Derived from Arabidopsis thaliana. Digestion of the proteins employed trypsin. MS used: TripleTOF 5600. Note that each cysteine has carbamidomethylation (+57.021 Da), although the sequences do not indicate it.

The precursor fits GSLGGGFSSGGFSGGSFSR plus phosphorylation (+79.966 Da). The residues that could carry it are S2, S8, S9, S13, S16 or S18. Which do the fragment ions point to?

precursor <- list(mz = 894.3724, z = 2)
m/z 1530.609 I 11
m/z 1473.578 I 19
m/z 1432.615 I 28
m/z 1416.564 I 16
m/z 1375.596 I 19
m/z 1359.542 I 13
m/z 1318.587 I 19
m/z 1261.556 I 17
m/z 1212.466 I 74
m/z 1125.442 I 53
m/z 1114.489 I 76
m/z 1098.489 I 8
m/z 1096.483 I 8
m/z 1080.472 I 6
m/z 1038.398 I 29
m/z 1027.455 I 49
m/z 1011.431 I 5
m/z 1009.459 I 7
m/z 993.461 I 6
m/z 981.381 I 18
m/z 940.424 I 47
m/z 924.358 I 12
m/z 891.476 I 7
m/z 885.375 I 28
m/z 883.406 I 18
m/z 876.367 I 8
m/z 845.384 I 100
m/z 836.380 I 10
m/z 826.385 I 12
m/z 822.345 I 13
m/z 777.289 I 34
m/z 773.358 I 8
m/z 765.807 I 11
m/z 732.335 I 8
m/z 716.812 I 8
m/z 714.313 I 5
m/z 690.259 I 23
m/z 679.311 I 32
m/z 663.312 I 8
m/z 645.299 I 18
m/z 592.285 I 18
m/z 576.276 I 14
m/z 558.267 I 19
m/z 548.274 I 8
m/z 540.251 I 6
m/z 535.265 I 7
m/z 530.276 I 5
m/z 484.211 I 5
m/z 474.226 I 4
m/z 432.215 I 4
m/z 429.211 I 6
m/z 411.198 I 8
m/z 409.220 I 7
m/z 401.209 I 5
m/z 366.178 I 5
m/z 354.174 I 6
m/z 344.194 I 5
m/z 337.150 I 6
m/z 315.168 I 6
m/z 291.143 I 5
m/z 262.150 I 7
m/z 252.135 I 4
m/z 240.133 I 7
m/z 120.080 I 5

Modification at S16 explains y2 at 262.150 and y3 at 409.220; modification at S18 does not. S16, not S13, is consistent with y6 at 690.259 and b13 at 1098.489. S16 accounts for y6 at 690.259, y7 at 777.289 and y10 at 1038.398, which S9 cannot do. The modification lies on S16, hence GSLGGGFSSGGFSGGS[+79.9663]FSR.

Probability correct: 98%
Assignments: 120.080 is immonium F, 240.133 is b3-H2O, 262.150 is y2, 315.168 is b4, 354.174 is b5-H2O, 409.220 is y3, 411.198 is b6-H2O, 429.211 is b6, 535.265 is y5-H3PO4, 558.267 is b7-H2O, 576.276 is b7, 592.285 is y6-H3PO4, 645.299 is b8-H2O, 663.312 is b8, 679.311 is y7-H3PO4, 690.259 is y6, 716.812 is y16-H3PO4++, 732.335 is b9-H2O, 765.807 is y16++, 773.358 is y17-H3PO4++, 777.289 is y7, 822.345 is y17++, 826.385 is y8-H3PO4, 845.384 is parent-H3PO4++, 883.406 is y9-H3PO4, 885.375 is parent-H2O++, 924.358 is y8, 940.424 is y10-H3PO4, 981.381 is y9, 993.461 is b12-H2O, 1027.455 is y11-H3PO4, 1038.398 is y10, 1080.472 is b13-H2O, 1098.489 is b13, 1114.489 is y12-H3PO4, 1125.442 is y11, 1212.466 is y12, 1261.556 is y13-H3PO4, 1318.587 is y14-H3PO4, 1359.542 is y13, 1375.596 is y15-H3PO4, 1416.564 is y14, 1432.615 is y16-H3PO4, 1473.578 is y15, 1530.609 is y16